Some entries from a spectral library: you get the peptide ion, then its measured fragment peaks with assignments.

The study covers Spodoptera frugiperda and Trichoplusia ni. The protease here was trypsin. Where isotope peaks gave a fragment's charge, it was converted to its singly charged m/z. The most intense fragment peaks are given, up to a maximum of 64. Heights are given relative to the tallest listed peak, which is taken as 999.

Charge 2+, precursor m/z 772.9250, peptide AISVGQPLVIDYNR
(1360.72 95) y12,
(1273.69 37) y11,
(1174.62 351) y10,
(1172.68 39),
(1157.60 54) y10-NH3,
(1117.60 45) y9,
(1099.59 50) y9-H2O,
(989.54 999) y8,
(972.51 49) y8-NH3,
(892.49 55) y7,
(779.40 107) y6,
(719.34 49),
(680.33 156) y5,
(603.30 47),
(567.25 93) y4,
(538.32 44),
(504.24 52),
(474.33 42),
(452.22 302) y3,
(443.23 37),
(425.22 98),
(424.22 55),
(408.19 65),
(372.19 36) int(SVGQ),
(353.22 62) b4-H2O,
(353.18 238),
(337.15 50),
(325.22 42),
(325.19 93),
(315.17 51),
(310.21 74) int(PLV),
(297.16 62),
(272.16 165) b3,
(261.16 75),
(258.10 58),
(257.12 139),
(254.15 321) b3-H2O,
(248.16 48),
(244.13 36) int(SVG),
(242.15 53),
(240.10 99),
(239.11 92),
(233.16 36),
(228.13 62),
(211.14 78) int(PL),
(201.12 42) int(IS),
(200.14 153),
(187.11 177) int(SV),
(187.07 42),
(186.09 73) int(GQ),
(185.13 254) b2,
(183.15 51) int(PL-CO),
(183.11 49) int(IS-H2O),
(175.12 128) y1,
(159.11 197) int(SV-CO),
(157.13 295) a2,
(147.11 58),
(146.09 61),
(136.08 82) imm. Y,
(130.09 36),
(129.10 69),
(129.07 60),
(120.08 72),
(110.07 49)
Probability correct: 0.99

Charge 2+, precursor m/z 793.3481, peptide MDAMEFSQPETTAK
(1372.63 86),
(1268.58 105) y11,
(1158.55 79),
(1137.54 271) y10,
(1119.53 74) y10-H2O,
(1095.52 457),
(1064.49 74),
(1029.51 126),
(1008.50 391) y9,
(993.45 76),
(922.41 219),
(921.42 78),
(861.43 328) y8,
(773.27 125),
(757.37 133) y7-NH3,
(755.25 81),
(740.44 77),
(646.34 841) y6,
(608.19 119),
(563.30 71),
(530.26 87),
(499.30 113),
(447.15 96) int(DAME),
(429.14 178),
(420.25 170) y4,
(416.26 72),
(411.19 119),
(375.13 134),
(359.12 95),
(357.12 257),
(328.15 87) int(PET),
(319.20 102) y3,
(318.11 999) b3,
(310.14 73) int(PET-H2O),
(288.10 153),
(277.12 105) int(EF),
(261.09 167) int(ME),
(247.07 617) b2,
(239.11 136),
(235.11 181) int(FS),
(227.10 90) int(PE),
(219.08 106) a2,
(218.15 72) y2,
(216.10 81) int(SQ),
(213.16 74),
(213.09 121),
(207.11 439) int(FS-CO),
(203.08 138) int(AM),
(201.12 86) y2-NH3,
(201.07 75),
(187.07 93) int(DA),
(185.16 201),
(185.09 108),
(184.07 169),
(175.12 439),
(175.09 129) int(AM-CO),
(174.06 153),
(147.11 296) y1,
(136.08 340),
(130.09 130) y1-NH3,
(129.10 377) y1-H2O,
(127.09 89),
(120.08 249) imm. F,
(110.07 148)
Probability correct: 0.99

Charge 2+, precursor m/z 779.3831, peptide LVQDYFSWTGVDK
(1345.60 59) y11,
(1327.59 163) y11-H2O,
(1309.58 35),
(1217.55 166) y10,
(1102.52 167) y9,
(967.39 26),
(939.46 262) y8,
(921.44 26) y8-H2O,
(792.39 378) y7,
(774.38 33) y7-H2O,
(714.42 40),
(705.36 206) y6,
(624.23 39),
(606.22 34),
(559.25 27),
(537.20 44),
(519.28 416) y5,
(509.20 32),
(501.27 34) y5-H2O,
(495.19 30),
(456.25 51) b4,
(432.19 29) int(SWTG),
(426.16 48) int(DYF),
(418.23 357) y4,
(414.18 53),
(407.16 134) int(QDY),
(390.13 73),
(389.14 43),
(375.17 37) int(SWT),
(373.17 84) int(TGVD),
(372.19 30),
(362.13 39),
(361.21 69) y3,
(343.16 70) int(VQD),
(341.22 56) b3,
(326.14 28),
(311.14 32) int(YF),
(288.13 36) int(WT),
(283.14 43) int(YF-CO),
(279.10 75) int(DY),
(274.12 51) int(SW),
(262.14 346) y2,
(244.13 50) y2-H2O,
(244.09 309) int(QD),
(235.11 33) int(FS),
(228.13 85) int(VQ),
(227.07 98),
(226.12 41),
(226.08 110),
(225.12 36),
(216.10 45) int(QD-CO),
(213.16 261) b2,
(211.11 32),
(198.09 51),
(185.16 999) a2,
(181.06 37),
(159.09 95) imm. W,
(147.11 145) y1,
(136.08 302) imm. Y,
(130.09 70) y1-NH3,
(130.07 34),
(129.10 125) y1-H2O,
(120.08 348) imm. F,
(117.10 35)
Probability correct: 0.99

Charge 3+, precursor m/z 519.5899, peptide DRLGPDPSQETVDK
(1299.61 120),
(1038.57 248),
(937.49 186),
(903.44 132) y8,
(823.41 229),
(811.38 124),
(806.39 167) y7,
(800.43 234),
(740.37 421),
(719.36 121) y6,
(709.37 210),
(702.33 130) y6-NH3,
(671.39 239),
(654.32 979) b6,
(643.33 220),
(636.31 80) b6-H2O,
(591.30 75) y5,
(582.34 88),
(539.30 87) b5,
(486.30 111),
(475.23 73),
(462.26 124) y4,
(455.26 108),
(442.24 341) b4,
(385.26 168),
(345.21 124),
(278.11 86),
(272.14 94) b2,
(262.14 222) y2,
(261.13 97),
(255.11 119) b2-NH3,
(244.17 90),
(233.13 327),
(226.12 79),
(215.14 226),
(213.09 165),
(201.12 115),
(199.18 147),
(199.11 76),
(197.13 186),
(187.14 415),
(185.09 79),
(183.15 107),
(183.06 201),
(181.10 72),
(175.12 663),
(173.13 119),
(171.11 87),
(169.13 408),
(158.09 105),
(157.10 75),
(156.08 127),
(155.08 81),
(147.11 446) y1,
(143.12 106),
(141.10 91),
(136.08 419),
(130.09 303) y1-NH3,
(129.10 603) y1-H2O,
(120.08 410),
(116.07 95),
(115.09 75),
(113.07 84),
(110.07 999)
Probability correct: 0.99

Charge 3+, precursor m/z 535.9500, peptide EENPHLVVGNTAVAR
(999.60 80) y10,
(971.45 84),
(907.45 87),
(900.46 94) b8-H2O,
(886.51 131) y9,
(869.47 65),
(819.40 77) b7,
(801.39 406) b7-H2O,
(787.44 166) y8,
(759.33 181),
(721.29 68),
(702.32 438) b6-H2O,
(688.38 364) y7,
(674.33 143),
(671.35 222) y7-NH3,
(670.36 99) y7-H2O,
(631.36 112) y6,
(614.33 84) y6-NH3,
(607.25 71) b5,
(589.24 400) b5-H2O,
(561.24 152),
(517.31 232) y5,
(419.28 76),
(416.26 456) y4,
(355.13 98) b3-H2O,
(345.22 443) y3,
(322.19 67),
(303.18 202),
(272.17 999),
(258.14 131),
(251.15 144) int(HL),
(246.16 234) y2,
(241.08 111) b2-H2O,
(235.12 239) int(PH),
(231.10 145) a2,
(229.13 125) y2-NH3,
(226.12 120),
(225.10 80),
(223.16 78) int(HL-CO),
(217.14 176),
(213.09 86),
(207.13 80) int(PH-CO),
(201.12 146),
(195.08 87),
(185.17 83),
(183.06 82),
(175.12 679) y1,
(174.06 77),
(173.13 137),
(171.11 81) int(AV),
(169.10 71),
(159.09 67),
(158.09 112) y1-NH3,
(147.11 221),
(143.12 75) int(AV-CO),
(141.10 118),
(136.08 337),
(133.04 91),
(130.09 145),
(129.10 384),
(129.07 68),
(120.08 410),
(115.09 81),
(110.07 586) imm. H
Probability correct: 0.99